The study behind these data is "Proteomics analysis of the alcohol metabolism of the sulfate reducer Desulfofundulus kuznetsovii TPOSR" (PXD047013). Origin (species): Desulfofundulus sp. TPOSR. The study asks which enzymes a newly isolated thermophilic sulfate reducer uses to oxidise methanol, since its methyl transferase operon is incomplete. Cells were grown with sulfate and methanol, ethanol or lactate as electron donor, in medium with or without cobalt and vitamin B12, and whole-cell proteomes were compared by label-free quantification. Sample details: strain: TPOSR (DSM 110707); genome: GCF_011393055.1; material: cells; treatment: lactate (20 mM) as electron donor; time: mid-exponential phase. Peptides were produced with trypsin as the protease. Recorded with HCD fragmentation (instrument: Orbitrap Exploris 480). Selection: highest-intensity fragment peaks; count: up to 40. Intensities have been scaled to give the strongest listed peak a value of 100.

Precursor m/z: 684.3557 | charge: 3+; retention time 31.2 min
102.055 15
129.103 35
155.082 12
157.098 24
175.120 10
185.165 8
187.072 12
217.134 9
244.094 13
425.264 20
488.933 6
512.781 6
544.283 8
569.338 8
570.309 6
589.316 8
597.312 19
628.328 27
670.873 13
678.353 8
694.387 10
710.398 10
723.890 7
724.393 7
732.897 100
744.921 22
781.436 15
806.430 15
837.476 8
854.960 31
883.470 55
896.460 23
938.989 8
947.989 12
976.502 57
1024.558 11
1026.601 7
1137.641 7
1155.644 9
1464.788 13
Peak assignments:
ion	m/z
y1	175.120
y3	425.264
y5	597.312
y6	710.398
y7	781.436
y8	896.460
y9	1024.558
y9++	512.781
y10	1137.641
y13	1464.788
y13++	732.897
y14++	806.430
y15++	854.960
y16++	883.470
y16+++	589.316
y17++	947.989
y18++	976.502
b2	157.098
y13-H2O++	723.890
a2	129.103
precursor-H2O+++	678.353
int. GP	155.082
int. GE	187.072
int. GEG	244.094
E immonium	102.055
y13-H2O++ isotope	724.393
Candidate peptides:
1) VGEGPFPTELKDALGDHIR 90%
Modifications: none | Chemical formula: C91H143N25O29 | Precursor error: -1.5 ppm | Intensity explained: 78% | Backbone bonds with an ion: 14 of 18 | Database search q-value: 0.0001 | Residues whose order the peaks leave open: P7-E9, G15-D16, H17-I18